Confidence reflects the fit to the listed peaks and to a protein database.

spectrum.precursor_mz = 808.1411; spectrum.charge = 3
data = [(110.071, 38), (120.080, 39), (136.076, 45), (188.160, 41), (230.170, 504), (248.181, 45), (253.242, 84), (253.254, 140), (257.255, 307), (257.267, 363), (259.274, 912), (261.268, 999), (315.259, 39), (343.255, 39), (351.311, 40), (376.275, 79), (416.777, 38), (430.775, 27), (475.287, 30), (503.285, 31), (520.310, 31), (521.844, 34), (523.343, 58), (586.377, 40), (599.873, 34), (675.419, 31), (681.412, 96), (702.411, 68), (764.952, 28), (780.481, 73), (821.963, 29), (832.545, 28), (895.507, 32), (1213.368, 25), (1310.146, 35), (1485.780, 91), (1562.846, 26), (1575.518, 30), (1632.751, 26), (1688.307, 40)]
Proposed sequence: [TMT6plex]-LC[Carbamidomethyl]K[TMT6plex]PLQSIEDVGTFK[TMT6plex] (confidence 90%)
Chemical formula: C101[13C]12H187N22[15N]3O30S; Calculated mass: 2421.3910 Da; Explained intensity: 25%; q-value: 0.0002; Organism: Mytilus galloprovincialis
Annotated peaks: {"376.275": "y1", "523.343": "y2", "681.412": "y4", "780.481": "y5", "895.507": "y6", "1562.846": "y12", "343.255": "b1", "503.285": "b2", "430.775": "b3++", "599.873": "b6++", "821.963": "b10++", "315.259": "a1", "475.287": "a2", "832.545": "a3", "120.080": "immonium F", "230.170": "intact tag"}

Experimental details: Source organism: Mytilus galloprovincialis. Protein extraction, acetone precipitation, TCEP reduction, iodoacetamide alkylation, trypsin digestion, TMT10plex labelling, multiplexing and pre-fractionation into 8 fractions; LC-ESI-MS/MS on an LTQ Orbitrap Elite. Sample details: material: oocytes; multiplexed conditions: seawater control, DMSO 1.5 M, ethylene glycol 1.5 M, each cryoprotectant with flash freezing or monitored slow freezing; fraction: 7. The proteins underwent trypsin digestion. MS instrument: LTQ Orbitrap Elite.